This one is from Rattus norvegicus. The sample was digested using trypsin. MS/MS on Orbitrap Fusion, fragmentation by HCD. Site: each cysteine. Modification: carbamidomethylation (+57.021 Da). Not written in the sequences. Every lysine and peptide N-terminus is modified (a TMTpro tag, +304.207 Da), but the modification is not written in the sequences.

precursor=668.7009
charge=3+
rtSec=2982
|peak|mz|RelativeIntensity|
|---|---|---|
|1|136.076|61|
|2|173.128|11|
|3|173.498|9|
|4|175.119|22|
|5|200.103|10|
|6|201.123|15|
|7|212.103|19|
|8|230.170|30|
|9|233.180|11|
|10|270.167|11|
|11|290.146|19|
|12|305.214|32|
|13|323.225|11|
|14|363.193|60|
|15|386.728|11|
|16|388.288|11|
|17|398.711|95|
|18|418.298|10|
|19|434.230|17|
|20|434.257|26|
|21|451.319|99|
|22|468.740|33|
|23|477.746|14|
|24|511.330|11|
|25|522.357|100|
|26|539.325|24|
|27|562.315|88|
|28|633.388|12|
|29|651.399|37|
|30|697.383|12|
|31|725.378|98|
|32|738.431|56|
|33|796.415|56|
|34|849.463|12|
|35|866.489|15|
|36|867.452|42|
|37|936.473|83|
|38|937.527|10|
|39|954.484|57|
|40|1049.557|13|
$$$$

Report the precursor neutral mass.
2003.081 Da, found by subtracting 1.00728 from the m/z and multiplying the difference by 3.

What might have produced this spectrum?
EQYAASLAQSEAK 99%

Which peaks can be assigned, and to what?
136.076 -> immonium Y; 173.128 -> internal-SL-CO; 200.103 -> internal-AQ; 201.123 -> internal-SL; 305.214 -> intact tag; 434.257 -> b1; 451.319 -> y1; 522.357 -> y2; 562.315 -> b2; 633.388 -> y3-H2O; 651.399 -> y3; 697.383 -> a3; 725.378 -> b3; 738.431 -> y4; 796.415 -> b4; 849.463 -> y5-NH3; 866.489 -> y5; 867.452 -> b5; 936.473 -> b6-H2O; 937.527 -> y6; 954.484 -> b6; 1049.557 -> b7-H2O